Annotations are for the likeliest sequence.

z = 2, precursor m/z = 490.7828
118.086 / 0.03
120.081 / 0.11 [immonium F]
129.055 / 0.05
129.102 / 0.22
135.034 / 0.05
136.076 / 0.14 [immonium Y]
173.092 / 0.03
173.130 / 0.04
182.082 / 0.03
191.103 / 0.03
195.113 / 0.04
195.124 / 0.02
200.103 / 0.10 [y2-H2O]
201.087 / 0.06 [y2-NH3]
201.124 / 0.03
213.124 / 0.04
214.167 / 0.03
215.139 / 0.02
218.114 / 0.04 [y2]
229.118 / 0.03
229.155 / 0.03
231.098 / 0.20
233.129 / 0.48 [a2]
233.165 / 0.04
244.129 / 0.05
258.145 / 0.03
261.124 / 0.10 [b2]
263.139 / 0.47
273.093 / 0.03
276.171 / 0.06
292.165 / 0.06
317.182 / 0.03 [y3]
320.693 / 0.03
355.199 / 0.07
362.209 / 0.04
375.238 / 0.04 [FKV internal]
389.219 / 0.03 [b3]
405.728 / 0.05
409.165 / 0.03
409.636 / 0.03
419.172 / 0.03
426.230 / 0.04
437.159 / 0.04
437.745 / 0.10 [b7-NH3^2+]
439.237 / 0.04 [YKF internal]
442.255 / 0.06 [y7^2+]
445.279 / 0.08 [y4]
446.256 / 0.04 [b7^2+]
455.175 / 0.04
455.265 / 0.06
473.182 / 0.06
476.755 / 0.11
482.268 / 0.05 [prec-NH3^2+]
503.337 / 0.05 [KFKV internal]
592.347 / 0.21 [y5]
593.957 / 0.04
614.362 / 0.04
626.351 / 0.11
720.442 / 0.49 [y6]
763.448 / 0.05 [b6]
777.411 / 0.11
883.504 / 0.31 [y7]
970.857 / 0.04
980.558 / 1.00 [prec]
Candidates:
1) PYKFKVQA | 0.99
Precursor mass error: +2.0 ppm
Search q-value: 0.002
Source protein: Integrin beta-4 (ITGB4, P16144)
Species: Homo sapiens
Order not fixed by the main ion series: none

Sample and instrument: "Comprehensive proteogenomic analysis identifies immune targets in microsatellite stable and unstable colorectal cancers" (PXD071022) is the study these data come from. Sampled organism(s): Homo sapiens. Sample details: material: primary tumor tissue (large intestine); clinical group: mucinous adenocarcinoma; extract: HLA class I peptides (W6/32 immunoprecipitation). Protease digestion: not performed. Run on Orbitrap Ascend.